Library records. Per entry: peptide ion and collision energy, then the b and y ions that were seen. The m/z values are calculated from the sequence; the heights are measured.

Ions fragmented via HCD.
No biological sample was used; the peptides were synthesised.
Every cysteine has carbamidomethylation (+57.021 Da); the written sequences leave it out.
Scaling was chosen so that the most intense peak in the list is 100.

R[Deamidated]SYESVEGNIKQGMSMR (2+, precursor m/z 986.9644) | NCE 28
175.119 18 y1
393.191 22 y3
408.188 7 b3
524.232 7 y4
581.253 36 y5
625.803 6 y11^2
709.312 53 y6
718.853 28 y13^2
783.374 21 y14^2
837.407 50 y7
864.906 39 y15^2
899.909 7 b16^2
908.422 100 y16^2
950.491 19 y8
1064.534 10 y9
1121.555 75 y10
1250.598 82 y11
1349.666 21 y12
1436.698 41 y13
1565.741 20 y14

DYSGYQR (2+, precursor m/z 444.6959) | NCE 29
175.119 8 y1
279.098 12 b2
303.178 5 y2
466.241 6 y3
523.262 26 y4
610.294 100 y5

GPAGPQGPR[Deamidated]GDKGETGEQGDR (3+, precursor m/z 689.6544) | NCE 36
155.081 100 b2
175.119 34 y1
226.119 54 b3
238.117 8 y4^2
283.140 43 b4
290.146 2 y2
347.167 11 y3
380.193 7 b5
381.672 1 y7^2
475.226 27 y4
508.251 9 b6
538.752 14 y10^2
565.273 5 b7
596.265 5 y11^2
604.269 7 y5
624.776 26 y12^2
661.290 35 y6
751.845 13 y14^2
762.338 46 y7
780.356 27 y15^2
844.385 1 y16^2
891.380 20 y8
892.912 10 y17^2
921.422 14 y18^2
948.402 79 y9
956.941 7 y19^2
1076.497 23 y10
1191.524 9 y11
1248.545 56 y12
1559.704 1 y15

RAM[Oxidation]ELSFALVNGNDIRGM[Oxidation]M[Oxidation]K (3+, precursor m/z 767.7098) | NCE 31
147.113 7 y1
294.148 6 y2
352.673 3 b6^2
384.199 17 y6^2
426.208 7 b7^2
461.726 50 b8^2
498.205 6 y4
504.223 3 b4
518.268 18 b9^2
527.244 9 y9^2
567.802 4 b10^2
584.266 20 y10^2
617.308 8 b5
633.800 16 y11^2
653.335 6 b12^2
690.342 8 y12^2
704.340 20 b6
725.861 3 y13^2
767.390 15 y6
851.408 36 b7
882.417 2 y7
902.462 8 b16^2
922.445 100 b8
996.460 9 y8
1004.491 6 b18^2
1035.529 79 b9
1053.482 20 y9
1134.598 18 b10
1167.525 39 y10
1248.641 6 b11
1266.593 10 y11
1379.677 2 y12

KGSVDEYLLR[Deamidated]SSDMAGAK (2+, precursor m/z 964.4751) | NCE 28
147.113 15 y1
218.150 8 y2
275.171 46 y3
346.208 25 y4
372.224 16 b4
477.249 40 y5
487.251 33 b5
592.276 8 y6
616.294 21 b6
679.308 18 y7
766.340 100 y8
779.357 26 b7
892.441 35 b8
923.425 19 y9
1005.525 50 b9
1036.509 14 y10
1149.593 15 y11
1312.657 6 y12
1441.699 5 y13

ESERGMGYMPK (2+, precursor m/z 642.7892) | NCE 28
147.113 7 y1
244.166 99 y2
375.206 9 y3
455.690 4 b8^2
470.231 3 y8^2
502.226 1 b4
578.268 7 y10^2
595.291 1 y5
690.288 2 b6
747.309 3 b7
783.353 3 y7
910.372 25 b8
1041.413 100 b9

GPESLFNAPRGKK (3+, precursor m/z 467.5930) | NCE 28
147.113 40 y1
155.081 45 b2
284.124 24 b3
385.735 13 y7^2
459.269 90 y8^2
515.811 70 y9^2
559.327 100 y10^2
585.383 27 y5
623.849 81 y11^2
656.420 9 y6
770.463 29 y7
917.532 14 y8

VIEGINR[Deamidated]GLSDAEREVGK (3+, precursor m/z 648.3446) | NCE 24
213.160 29 b2
342.202 5 b3
399.224 3 b4
495.746 1 y9^2
512.308 2 b5
578.304 1 b11^2
580.799 5 y11^2
659.341 2 y12^2
716.363 11 y13^2
772.905 4 y14^2
801.416 31 y15^2
865.937 100 y16^2
922.479 6 y17^2